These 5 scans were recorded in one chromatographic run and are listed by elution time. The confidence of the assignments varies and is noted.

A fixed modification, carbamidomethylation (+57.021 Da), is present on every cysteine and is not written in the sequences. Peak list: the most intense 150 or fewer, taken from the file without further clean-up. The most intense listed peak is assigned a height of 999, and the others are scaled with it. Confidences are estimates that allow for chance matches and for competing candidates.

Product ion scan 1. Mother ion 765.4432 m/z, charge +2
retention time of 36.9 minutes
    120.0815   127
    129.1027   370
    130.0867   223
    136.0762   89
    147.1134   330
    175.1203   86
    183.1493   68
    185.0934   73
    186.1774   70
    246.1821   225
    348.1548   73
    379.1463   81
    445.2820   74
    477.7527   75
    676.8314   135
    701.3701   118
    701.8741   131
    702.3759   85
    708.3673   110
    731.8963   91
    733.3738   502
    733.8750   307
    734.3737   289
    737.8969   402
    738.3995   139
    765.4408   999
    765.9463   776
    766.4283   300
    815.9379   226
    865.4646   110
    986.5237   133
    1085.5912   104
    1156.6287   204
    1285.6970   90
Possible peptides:
* IGSSLRDSLGVAQVK (90%)
Molecular formula: C65H116N20O22
Ion assignments: [(765.44, "precursor++"), (765.95, "precursor++ isotope"), (129.10, "y1-H2O"), (147.11, "y1"), (246.18, "y2"), (130.09, "y1-NH3"), (1156.63, "b12"), (986.52, "b10"), (1085.59, "b11"), (445.28, "y4")]

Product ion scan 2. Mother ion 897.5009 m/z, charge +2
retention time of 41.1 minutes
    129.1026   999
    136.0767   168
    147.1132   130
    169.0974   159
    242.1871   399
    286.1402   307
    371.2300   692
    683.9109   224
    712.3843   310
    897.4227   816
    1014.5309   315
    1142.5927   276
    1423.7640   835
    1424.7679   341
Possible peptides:
* LKEPAIQSNNIYYLK (90%)
Molecular formula: C83H132N20O24
Ion assignments: [(129.10, "y1-H2O"), (1423.76, "y12"), (371.23, "b3"), (242.19, "b2"), (1424.77, "y12 isotope"), (1014.53, "y8"), (712.38, "y12++"), (1142.59, "y9"), (136.08, "immonium Y"), (169.10, "internal PA"), (147.11, "y1")]

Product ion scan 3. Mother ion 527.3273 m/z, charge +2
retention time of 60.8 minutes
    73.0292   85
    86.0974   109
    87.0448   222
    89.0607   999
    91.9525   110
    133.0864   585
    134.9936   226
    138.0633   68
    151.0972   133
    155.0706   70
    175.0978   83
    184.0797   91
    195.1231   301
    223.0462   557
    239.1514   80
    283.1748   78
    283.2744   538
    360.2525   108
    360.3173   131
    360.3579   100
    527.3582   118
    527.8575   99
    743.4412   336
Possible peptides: not identified

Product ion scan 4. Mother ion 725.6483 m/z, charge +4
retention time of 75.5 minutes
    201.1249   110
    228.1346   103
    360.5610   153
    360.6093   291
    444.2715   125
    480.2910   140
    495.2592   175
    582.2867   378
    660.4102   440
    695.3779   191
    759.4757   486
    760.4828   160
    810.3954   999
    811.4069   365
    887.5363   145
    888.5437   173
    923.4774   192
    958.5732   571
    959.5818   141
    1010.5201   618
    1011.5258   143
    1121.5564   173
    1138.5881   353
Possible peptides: no peptide assigned

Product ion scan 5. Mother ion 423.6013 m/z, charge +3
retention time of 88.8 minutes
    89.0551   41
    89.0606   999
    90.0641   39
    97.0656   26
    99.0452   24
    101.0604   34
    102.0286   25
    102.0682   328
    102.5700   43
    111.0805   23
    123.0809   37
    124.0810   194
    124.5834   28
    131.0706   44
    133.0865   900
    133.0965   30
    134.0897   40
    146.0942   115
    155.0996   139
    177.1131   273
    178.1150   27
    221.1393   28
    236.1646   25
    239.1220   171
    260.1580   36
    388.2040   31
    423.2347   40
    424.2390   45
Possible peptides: unknown

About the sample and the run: Derived from Dictyostelium discoideum. Cleavage enzyme: trypsin. Fragmentation: HCD; instrument: Q Exactive.